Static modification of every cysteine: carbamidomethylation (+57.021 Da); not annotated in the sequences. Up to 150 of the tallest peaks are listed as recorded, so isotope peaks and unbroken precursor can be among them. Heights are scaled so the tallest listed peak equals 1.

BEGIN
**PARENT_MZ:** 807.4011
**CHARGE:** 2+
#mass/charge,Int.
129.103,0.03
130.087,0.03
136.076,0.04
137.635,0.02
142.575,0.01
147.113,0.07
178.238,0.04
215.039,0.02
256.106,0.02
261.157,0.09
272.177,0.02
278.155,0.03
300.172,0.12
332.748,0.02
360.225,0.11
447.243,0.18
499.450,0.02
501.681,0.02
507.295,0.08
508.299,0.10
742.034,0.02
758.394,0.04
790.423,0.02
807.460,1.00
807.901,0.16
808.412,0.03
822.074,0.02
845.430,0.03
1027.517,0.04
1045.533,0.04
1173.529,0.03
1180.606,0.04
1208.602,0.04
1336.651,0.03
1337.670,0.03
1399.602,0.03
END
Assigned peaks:
  147.113 y1 +K
  278.155 y2 +M
  758.394 b6
  845.430 b7 +S
  1045.533 b9 +IS
  1208.602 b10 +Y
  1336.651 b11 +Q
  129.103 y1-H2O
  130.087 y1-NH3
  1027.517 b9-H2O
  1180.606 a10
  136.076 imm Y
Rank 1: LRFPEDSISYQMK
Probability correct: 99%
PTMs: none
Chemical formula: C72H112N18O22S
Precursor mass error: -2.7 ppm
Share of listed intensity explained: 17%
From protein: Uncharacterized protein LOC113496321 (LOC113496321, A0A7E5VSG0)
Location: 240-252
Organism: Trichoplusia ni
Neutral mass: 1612.788 Da

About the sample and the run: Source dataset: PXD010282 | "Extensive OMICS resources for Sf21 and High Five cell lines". Organisms in this study: Spodoptera frugiperda and Trichoplusia ni. Experimental condition: strain: High Five; material: cells; extract: tryptic peptides, high pH reversed-phase prefractionated; method: MaxQuant Andromeda peak list, HCD FTMS. For digestion, trypsin was used. Fragments with a clear isotope pattern were recalculated as singly charged ions.